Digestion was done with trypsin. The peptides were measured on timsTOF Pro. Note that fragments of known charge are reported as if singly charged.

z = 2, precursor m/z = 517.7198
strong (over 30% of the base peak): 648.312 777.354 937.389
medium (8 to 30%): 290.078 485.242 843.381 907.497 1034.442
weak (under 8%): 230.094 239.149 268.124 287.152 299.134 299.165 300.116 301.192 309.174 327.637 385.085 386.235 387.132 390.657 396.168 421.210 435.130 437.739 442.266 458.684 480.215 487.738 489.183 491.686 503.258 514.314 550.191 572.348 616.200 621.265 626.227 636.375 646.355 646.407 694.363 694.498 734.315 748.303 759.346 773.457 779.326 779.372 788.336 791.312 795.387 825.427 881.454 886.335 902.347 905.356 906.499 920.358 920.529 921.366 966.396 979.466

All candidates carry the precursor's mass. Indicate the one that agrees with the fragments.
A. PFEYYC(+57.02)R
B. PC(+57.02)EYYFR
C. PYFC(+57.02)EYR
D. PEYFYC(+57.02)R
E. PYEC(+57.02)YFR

Answer B: PC(+57.02)EYYFR. Matching the b and y ions to the spectrum gives 1 for A, 6 for B, 1 for C, 1 for D and 3 for E.

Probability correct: 95%
Peak identities:
- a2, 230.09
- internal-C(+57.02)E, 290.08
- b3, 387.13
- y3, 485.24
- b4, 550.19
- internal-C(+57.02)EYY, 616.20
- y4, 648.31
- y5-H2O, 759.35
- y5, 777.35
- y6-NH3, 920.36
- y6, 937.39
- p, 1034.44